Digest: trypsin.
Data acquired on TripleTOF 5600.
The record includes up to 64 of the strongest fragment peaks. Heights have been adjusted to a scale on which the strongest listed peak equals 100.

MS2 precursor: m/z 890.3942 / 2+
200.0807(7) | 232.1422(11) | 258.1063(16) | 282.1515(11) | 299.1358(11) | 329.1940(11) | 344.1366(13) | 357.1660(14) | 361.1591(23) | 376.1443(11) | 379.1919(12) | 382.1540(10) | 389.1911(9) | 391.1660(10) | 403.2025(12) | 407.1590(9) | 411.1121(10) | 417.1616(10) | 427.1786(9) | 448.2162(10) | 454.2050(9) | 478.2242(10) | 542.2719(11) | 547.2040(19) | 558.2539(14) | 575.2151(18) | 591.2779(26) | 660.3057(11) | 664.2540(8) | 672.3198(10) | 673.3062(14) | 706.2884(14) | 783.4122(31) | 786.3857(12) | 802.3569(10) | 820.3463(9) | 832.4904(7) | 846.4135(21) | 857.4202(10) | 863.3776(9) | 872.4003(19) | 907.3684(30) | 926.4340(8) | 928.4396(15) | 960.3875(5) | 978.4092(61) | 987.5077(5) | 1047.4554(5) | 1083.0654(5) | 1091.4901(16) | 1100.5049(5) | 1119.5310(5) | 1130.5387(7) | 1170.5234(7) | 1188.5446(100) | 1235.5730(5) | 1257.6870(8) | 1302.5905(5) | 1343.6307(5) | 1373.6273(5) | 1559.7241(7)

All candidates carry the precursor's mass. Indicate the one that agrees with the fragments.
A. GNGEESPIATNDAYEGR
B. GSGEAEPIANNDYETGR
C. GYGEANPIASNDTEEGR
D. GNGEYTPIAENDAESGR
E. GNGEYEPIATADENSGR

Option C. Ion types: b and y; matched: 1 for A, 2 for B, 12 for C, 2 for D and 2 for E.

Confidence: firm, 99%
Interpreted peaks: 232.14 is y2 | 591.28 is y5 | 706.29 is y6 | 820.35 is y7 | 907.37 is y8 | 978.41 is y9 | 1091.49 is y10 | 1188.54 is y11 | 1302.59 is y12 | 1373.63 is y13 | 1559.72 is y15 | 407.16 is b4 | 960.39 is y9-H2O | 1170.52 is y11-H2O | 575.22 is b6-NH3 | 258.11 is int(GEA) | 417.16 is int(TEEG)